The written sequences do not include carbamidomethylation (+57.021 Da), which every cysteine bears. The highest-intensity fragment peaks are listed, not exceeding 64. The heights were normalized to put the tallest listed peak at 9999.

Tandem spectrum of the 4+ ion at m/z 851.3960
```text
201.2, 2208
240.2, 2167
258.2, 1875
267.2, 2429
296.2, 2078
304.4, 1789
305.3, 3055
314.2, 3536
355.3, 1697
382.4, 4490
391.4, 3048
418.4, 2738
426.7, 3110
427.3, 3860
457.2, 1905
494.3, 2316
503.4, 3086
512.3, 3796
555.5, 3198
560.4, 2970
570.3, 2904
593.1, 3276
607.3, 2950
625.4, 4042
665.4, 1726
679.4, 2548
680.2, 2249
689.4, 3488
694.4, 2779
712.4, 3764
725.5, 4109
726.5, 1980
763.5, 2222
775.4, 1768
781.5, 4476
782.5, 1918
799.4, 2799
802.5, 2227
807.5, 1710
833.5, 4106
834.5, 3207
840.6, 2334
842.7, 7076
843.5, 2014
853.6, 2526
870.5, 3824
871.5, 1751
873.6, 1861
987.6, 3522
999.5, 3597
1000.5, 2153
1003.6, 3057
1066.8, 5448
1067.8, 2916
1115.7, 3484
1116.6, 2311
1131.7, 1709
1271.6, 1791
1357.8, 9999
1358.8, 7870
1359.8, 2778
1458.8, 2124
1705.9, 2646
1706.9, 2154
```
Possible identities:
1. HESASLSSAEQGSPSELSCTPEQYDGLHLASK (firm, 99%)
Elemental formula: C141H220N40O56S
Mass error: +6.8 ppm
Explained intensity: 55%
Bond coverage: 19 of 31
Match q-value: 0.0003
Protein match: Uncharacterized protein (Tb10.26.0630, Q389K6)
Organism: Trypanosoma brucei
Observed mass: 3401.555 Da
Order not fixed by the main ion series: H1-E2, S3-S5, Q11-G12, P14-L17, S18-C19, P21-E22, G26-L27, A30-K32
Ions assigned: y3 = 305.3, y4 = 418.4, y5 = 555.5, y7 = 725.5, y8 = 840.6, y9 = 1003.6, y10 = 1131.7, y12 = 1357.8, y13 = 1458.8, y15 = 1705.9, y15++ = 853.6, y19++ = 1066.8, y22+++ = 802.5, b2 = 267.2, b5 = 512.3, b6 = 625.4, b7 = 712.4, b8 = 799.4, b9 = 870.5, b10 = 999.5, b12++ = 593.1, b13 = 1271.6, b5-H2O = 494.3, b7-H2O = 694.4, b8-H2O = 781.5, b6-H2O or y16+++ = 607.3, y12++ or y18+++ = 679.4, y7 isotope = 726.5, b8-H2O isotope = 782.5, b9 isotope = 871.5, b10 isotope = 1000.5, y12 isotope = 1358.8, y15 isotope = 1706.9

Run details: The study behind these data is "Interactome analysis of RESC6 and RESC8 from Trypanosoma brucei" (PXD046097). Sample source (organism): Trypanosoma brucei. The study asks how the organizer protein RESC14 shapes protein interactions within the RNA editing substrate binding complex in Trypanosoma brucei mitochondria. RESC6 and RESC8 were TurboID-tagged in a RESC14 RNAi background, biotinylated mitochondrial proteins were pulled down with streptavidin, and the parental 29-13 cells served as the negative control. The sample: strain: procyclic form 29-13; material: mitochondrial extract; extract: streptavidin pulldown of biotinylated proteins; genotype: RESC8-TurboID, RESC14 RNAi. For digestion, trypsin was used. The instrument in this experiment was Orbitrap Fusion Lumos; ions were fragmented by HCD. Expect fragment mass errors of up to 0.5 m/z.